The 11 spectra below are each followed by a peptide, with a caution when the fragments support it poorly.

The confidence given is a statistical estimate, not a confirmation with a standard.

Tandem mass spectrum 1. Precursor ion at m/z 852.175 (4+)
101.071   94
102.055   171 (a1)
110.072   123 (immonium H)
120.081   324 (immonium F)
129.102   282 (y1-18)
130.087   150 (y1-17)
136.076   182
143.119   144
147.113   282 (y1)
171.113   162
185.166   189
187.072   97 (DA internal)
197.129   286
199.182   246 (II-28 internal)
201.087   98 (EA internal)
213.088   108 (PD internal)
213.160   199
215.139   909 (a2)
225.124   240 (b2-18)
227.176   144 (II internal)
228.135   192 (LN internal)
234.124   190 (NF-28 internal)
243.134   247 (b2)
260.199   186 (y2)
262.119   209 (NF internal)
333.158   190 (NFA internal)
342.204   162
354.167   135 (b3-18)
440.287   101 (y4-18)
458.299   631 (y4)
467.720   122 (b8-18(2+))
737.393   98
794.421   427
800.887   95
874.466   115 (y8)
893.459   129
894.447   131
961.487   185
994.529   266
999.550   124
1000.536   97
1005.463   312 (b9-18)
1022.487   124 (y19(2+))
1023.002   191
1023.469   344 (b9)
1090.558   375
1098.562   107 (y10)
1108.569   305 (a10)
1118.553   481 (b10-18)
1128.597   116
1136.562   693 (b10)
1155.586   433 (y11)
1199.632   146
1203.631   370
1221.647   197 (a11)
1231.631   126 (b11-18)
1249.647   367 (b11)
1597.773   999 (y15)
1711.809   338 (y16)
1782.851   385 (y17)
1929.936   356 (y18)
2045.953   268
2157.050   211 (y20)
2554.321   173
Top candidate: EIEAD[Methyl]KHDAIILNFANPDMVGHSGMVEPTIK
ID confidence: weak, 40%
Alternatives: EIEADKHD[Methyl]AIILNFANPDMVGHSGMVEPTIK [weak, 40%]; EIEADK[Methyl]HDAIILNFANPDMVGHSGMVEPTIK [very weak, 5%]
These differ only in where the modification sits.
Measured neutral mass: 3404.671 Da

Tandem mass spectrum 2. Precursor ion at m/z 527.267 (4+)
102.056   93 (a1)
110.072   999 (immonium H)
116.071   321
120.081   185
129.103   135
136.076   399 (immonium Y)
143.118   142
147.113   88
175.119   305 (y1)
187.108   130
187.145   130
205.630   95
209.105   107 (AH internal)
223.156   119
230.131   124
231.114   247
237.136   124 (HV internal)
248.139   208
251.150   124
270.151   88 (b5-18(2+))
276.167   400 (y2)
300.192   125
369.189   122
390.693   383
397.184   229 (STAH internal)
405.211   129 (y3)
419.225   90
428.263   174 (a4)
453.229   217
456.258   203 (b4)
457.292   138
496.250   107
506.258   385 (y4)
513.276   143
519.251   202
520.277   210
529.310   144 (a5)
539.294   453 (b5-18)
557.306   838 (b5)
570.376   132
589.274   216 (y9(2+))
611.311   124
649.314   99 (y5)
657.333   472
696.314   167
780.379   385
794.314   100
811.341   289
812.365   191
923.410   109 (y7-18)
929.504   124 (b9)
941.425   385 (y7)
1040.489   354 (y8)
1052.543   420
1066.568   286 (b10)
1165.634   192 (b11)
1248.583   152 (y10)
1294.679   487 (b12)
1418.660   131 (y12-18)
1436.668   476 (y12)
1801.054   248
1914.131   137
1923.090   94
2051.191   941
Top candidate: ERGITISTAHVEYE[Methyl]TETR
ID confidence: moderate, 80%
Alternatives: ERGITISTAHVEYETE[Methyl]TR [very weak, 10%]
These differ only in where the modification sits.
Measured neutral mass: 2105.039 Da

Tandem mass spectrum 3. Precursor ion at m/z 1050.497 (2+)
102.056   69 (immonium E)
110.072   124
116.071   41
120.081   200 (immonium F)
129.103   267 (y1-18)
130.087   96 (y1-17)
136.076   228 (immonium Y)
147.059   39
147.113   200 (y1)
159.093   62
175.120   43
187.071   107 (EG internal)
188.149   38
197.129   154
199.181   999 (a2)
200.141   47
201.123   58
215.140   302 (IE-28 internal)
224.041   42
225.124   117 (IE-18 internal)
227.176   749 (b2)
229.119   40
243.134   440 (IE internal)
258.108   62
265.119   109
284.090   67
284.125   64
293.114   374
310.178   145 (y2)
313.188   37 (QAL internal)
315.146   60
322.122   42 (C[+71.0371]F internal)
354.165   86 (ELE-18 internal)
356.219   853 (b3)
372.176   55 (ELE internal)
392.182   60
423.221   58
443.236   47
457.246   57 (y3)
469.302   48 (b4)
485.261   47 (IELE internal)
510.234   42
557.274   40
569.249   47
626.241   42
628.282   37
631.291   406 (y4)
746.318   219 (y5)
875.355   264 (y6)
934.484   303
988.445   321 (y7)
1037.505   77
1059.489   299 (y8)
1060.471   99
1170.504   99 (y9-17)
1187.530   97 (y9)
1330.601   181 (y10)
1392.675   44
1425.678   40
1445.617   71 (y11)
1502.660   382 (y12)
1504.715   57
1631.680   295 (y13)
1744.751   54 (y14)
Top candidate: LIELEGDE[+14.0157]QALEDC[+71.0371]FYK
ID confidence: weak, 40%
Alternatives: none
Measured neutral mass: 2098.979 Da

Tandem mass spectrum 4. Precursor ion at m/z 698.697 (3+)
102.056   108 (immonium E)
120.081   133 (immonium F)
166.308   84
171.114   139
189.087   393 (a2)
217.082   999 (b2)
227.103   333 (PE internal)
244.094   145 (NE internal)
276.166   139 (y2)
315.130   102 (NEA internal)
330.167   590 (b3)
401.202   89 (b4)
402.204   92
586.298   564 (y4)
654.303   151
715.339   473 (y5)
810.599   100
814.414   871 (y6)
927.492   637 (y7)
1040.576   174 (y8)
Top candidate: SELAPEINEALIVEFYSR[Methyl]
ID confidence: strong, 85%
Alternatives: none
Bonds covered: 9 of 17; Measured neutral mass: 2093.069 Da

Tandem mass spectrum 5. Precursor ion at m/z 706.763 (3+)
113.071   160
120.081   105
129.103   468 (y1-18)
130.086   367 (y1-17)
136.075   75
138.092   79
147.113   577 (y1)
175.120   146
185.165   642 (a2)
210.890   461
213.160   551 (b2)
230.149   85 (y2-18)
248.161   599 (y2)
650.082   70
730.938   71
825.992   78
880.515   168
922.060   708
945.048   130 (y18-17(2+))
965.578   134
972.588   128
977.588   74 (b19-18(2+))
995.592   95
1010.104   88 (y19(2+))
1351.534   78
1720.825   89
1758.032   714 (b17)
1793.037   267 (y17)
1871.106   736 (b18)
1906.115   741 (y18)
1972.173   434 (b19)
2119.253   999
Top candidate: VLLE[Methyl]GNRPATGRPVLLGITK
ID confidence: very weak, 15%
Alternatives: VLLEGNRPATGR[Methyl]PVLLGITK [very weak, 10%]; VLLEGNR[Methyl]PATGRPVLLGITK [very weak, 10%]
These differ only in where the modification sits.
Measured neutral mass: 2117.267 Da

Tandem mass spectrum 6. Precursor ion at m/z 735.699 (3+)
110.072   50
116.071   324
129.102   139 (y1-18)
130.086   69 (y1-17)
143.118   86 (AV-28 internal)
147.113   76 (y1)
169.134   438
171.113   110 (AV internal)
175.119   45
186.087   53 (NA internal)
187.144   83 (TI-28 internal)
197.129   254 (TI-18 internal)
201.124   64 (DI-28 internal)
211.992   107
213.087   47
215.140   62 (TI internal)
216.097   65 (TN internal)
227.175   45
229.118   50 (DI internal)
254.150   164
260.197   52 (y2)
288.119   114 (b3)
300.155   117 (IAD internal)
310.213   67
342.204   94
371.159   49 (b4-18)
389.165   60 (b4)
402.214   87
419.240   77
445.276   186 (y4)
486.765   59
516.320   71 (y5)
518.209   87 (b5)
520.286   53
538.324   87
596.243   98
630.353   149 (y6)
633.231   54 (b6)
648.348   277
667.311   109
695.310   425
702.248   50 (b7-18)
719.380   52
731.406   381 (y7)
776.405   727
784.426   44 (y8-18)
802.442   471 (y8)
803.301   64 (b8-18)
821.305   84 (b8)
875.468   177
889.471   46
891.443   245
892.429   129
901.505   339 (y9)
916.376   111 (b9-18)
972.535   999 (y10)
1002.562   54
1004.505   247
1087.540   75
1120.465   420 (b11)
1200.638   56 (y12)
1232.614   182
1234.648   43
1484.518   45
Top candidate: SGE[Methyl]TEDSTIADIAVATNAGQIK
ID confidence: strong, 85%
Alternatives: none
Bonds covered: 16 of 21; Measured neutral mass: 2204.075 Da

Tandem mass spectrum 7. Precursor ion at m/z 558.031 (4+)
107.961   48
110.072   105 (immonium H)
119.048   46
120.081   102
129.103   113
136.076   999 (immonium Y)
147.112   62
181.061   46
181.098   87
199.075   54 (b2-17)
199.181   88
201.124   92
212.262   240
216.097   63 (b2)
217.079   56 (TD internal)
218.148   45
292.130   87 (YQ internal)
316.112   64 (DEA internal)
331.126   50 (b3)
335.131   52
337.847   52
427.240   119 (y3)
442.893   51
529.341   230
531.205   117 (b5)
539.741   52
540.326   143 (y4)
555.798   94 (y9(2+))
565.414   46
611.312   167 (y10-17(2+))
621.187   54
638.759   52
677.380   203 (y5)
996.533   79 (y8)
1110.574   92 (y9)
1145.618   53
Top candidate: NTDEALLAYQNGYVHLHTR[Methyl]
ID confidence: weak, 40%
Alternatives: none
Measured neutral mass: 2228.095 Da

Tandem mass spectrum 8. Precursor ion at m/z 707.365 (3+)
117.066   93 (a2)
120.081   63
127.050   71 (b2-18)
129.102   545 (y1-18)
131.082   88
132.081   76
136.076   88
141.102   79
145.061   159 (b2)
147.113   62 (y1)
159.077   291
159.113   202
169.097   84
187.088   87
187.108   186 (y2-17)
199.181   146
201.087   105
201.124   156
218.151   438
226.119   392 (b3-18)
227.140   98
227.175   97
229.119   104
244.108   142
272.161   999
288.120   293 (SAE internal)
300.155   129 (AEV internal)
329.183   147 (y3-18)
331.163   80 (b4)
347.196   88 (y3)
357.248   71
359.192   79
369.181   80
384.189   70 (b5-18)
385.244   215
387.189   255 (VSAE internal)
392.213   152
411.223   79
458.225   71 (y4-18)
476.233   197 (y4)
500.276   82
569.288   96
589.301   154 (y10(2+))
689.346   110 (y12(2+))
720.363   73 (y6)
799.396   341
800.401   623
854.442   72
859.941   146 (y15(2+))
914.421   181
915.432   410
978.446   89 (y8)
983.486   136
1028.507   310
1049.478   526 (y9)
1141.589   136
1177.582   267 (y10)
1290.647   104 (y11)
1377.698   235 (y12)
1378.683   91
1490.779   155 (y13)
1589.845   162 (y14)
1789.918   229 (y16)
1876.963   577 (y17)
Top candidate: GSVSAEVISLKAEEMIEE[Methyl]GK
ID confidence: weak, 45%
Alternatives: none
Measured neutral mass: 2119.073 Da

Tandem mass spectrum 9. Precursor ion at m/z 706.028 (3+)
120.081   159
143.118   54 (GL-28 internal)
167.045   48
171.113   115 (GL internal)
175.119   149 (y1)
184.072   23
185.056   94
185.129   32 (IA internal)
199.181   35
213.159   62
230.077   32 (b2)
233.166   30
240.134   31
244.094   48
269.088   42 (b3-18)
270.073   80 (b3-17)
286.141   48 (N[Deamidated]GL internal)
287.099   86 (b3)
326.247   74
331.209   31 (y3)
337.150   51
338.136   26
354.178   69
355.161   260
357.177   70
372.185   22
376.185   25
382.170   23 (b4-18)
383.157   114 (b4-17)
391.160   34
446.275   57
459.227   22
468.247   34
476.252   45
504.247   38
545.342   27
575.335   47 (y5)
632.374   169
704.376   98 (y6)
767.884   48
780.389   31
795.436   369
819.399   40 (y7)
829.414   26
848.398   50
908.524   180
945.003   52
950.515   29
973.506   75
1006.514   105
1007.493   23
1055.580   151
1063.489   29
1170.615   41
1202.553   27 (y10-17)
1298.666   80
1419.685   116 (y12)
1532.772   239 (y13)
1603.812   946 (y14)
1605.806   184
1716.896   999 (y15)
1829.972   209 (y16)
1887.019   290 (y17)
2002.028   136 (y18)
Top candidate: NN[Deamidated]GLIALSLREDDELMGVR
ID confidence: very strong, 98%
Alternatives: none
Bonds covered: 12 of 18; Measured neutral mass: 2115.062 Da

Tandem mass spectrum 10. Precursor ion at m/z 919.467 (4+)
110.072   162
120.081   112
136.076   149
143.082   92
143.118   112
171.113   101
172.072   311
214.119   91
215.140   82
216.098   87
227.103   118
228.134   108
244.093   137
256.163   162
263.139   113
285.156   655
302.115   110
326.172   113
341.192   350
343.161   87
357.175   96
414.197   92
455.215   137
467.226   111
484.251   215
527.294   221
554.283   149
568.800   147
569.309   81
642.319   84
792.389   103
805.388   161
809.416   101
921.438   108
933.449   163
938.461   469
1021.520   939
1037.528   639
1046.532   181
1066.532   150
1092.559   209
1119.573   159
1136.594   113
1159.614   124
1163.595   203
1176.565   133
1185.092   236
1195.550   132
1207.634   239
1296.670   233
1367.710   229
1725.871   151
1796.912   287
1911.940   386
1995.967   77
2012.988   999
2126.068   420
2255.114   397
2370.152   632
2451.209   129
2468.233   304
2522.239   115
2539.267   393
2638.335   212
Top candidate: unassigned
Measured neutral mass: 3673.839 Da

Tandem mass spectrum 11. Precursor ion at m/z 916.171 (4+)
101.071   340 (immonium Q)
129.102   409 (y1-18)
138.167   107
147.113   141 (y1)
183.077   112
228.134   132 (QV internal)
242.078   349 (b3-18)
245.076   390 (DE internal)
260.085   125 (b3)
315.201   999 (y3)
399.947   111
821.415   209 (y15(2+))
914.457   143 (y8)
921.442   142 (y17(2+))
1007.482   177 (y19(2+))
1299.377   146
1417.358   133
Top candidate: GSDESDDAKTEAQVQSTAEAGQDVAKEE[Methyl]QAQEPAK
ID confidence: very weak, 15%
Alternatives: GSDESDDAKTEAQVQSTAEAGQDVAKEEQAQE[Methyl]PAK [very weak, 15%]
These differ only in where the modification sits.
Measured neutral mass: 3660.655 Da

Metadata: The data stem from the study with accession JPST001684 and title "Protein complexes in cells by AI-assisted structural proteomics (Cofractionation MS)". The sample originates from Bacillus subtilis subsp. subtilis str. 168. Digestion of the proteins employed trypsin. The instrument was Q Exactive.